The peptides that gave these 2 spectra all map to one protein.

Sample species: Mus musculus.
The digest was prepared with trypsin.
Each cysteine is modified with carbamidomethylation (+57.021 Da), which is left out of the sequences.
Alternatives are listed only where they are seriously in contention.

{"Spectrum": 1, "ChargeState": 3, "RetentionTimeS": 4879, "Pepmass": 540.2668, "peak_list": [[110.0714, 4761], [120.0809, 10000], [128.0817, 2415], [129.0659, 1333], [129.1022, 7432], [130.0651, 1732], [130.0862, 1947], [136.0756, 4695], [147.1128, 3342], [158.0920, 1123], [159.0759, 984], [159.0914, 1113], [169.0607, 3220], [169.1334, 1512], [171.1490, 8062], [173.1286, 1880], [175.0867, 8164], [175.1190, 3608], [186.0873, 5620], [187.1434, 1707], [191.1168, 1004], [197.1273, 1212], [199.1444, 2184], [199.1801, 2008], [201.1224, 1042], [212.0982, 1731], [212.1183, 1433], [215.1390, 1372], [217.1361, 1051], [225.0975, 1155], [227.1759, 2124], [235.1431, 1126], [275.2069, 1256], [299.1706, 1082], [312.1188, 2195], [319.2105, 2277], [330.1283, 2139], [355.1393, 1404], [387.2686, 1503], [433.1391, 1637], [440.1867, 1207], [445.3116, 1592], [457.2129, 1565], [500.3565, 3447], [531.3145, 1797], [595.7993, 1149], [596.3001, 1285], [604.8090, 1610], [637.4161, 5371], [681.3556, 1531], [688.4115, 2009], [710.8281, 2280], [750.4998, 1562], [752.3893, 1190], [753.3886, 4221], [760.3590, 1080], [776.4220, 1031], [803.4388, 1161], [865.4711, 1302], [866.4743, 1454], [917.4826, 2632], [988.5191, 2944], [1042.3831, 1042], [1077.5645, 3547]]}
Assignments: y1+ +K at 147.1128 | y2+ +K at 275.2069 | y4+ +GL at 445.3116 | y6+ +GW at 688.4115 | y7+ +D at 803.4388 | y8+ +N at 917.4826 | y9+ +A at 988.5191 | y10++ +W[Oxidation] at 595.7993 | y12++ +DD at 710.8281 | y13++ +V at 760.3590 | b2+ +VV at 199.1444 | y1-H2O+ at 129.1022 | y1-NH3+ at 130.0862 | a2+ at 171.1490 | internal VDD at 330.1283 | Imm-W at 159.0914 | y10++ isotope at 596.3001
Sequence: VVDDW[Oxidation]ANDGWGLKK (probable, 90%)

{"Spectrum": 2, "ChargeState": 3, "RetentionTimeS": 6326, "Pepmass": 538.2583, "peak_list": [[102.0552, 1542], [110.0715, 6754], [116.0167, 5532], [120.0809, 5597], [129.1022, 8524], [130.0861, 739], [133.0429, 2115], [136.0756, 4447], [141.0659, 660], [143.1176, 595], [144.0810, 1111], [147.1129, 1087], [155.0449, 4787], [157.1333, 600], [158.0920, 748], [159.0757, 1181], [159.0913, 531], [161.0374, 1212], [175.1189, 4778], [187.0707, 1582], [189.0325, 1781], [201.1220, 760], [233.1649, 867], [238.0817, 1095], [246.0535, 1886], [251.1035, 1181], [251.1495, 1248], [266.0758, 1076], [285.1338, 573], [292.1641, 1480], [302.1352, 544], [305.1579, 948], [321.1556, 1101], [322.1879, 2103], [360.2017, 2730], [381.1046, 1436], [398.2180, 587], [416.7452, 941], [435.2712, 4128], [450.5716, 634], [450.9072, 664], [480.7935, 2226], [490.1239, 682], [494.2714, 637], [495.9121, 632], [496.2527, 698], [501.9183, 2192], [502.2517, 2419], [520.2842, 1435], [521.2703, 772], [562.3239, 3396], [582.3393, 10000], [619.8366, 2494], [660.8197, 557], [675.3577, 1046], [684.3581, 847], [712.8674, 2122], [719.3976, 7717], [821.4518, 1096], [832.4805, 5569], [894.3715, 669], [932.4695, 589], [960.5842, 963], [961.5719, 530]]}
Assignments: y1+ +R at 175.1189 | y2+ +F at 322.1879 | y3+ +I at 435.2712 | y4+ +F at 582.3393 | y5+ +H at 719.3976 | y5++ at 360.2017 | y6+ +L at 832.4805 | y6++ at 416.7452 | y7+ +K at 960.5842 | y7++ at 480.7935 | y8++ +Y at 562.3239 | y9++ +D at 619.8366 | y10++ +E at 684.3581 | y11++ +G at 712.8674 | b1+ +[Formyl]-C at 189.0325 | b2+ +G at 246.0535 | b4+ +ED at 490.1239 | b7+ +YKL at 894.3715 | y1-NH3+ at 158.0920 | y2-NH3+ at 305.1579 | y10-H2O++ at 675.3577 | a1+ at 161.0374 | internal GE-CO at 159.0757 | internal GE at 187.0707 | internal LH at 251.1495 | internal HF at 285.1338 | internal YK at 292.1641 | internal LHF at 398.2180 | Imm-E at 102.0552 | Imm-H at 110.0715 | Imm-F at 120.0809 | Imm-C(cam) at 133.0429 | Imm-Y at 136.0756
Sequence: [Formyl]-CGEDYKLHFIFR (probable, 90%)

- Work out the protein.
  Calnexin (Canx, P35564).

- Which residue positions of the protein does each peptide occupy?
  CGEDYKLHFIFR (195-206), VVDDWANDGWGLKK (447-460).

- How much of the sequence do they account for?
  Sequence coverage is 4% (26 of 591 residues).